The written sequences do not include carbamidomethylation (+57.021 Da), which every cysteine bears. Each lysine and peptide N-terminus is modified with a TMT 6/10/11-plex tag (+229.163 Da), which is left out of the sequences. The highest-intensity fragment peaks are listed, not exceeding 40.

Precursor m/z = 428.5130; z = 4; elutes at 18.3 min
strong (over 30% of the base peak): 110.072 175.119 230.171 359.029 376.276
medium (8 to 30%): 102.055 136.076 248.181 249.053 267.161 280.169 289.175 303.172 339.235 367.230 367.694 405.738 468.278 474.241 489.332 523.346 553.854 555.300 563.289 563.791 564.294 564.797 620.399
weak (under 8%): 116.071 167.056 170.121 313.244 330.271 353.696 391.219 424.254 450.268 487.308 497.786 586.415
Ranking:
  HTHEKPFK [99%]
Modifications: only the fixed ones
Share of listed intensity explained: 54%
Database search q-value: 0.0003
Stretches of unproven order: none
Identified fragments: [(102.055, "imm(E)"), (110.072, "imm(H)"), (230.171, "tag ion"), (303.172, "b3++"), (339.235, "a1"), (367.230, "b1"), (367.694, "b4++"), (376.276, "y1"), (424.254, "parent-NH3++++"), (450.268, "b2-H2O"), (468.278, "b2"), (489.332, "y4++"), (523.346, "y2"), (553.854, "y5++"), (620.399, "y3")]

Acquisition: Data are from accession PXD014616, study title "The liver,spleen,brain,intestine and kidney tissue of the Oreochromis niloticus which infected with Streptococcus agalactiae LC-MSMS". Organism of origin: Oreochromis niloticus niloticus. The sample was digested using trypsin. Precursors were fragmented using HCD; instrument: Q Exactive.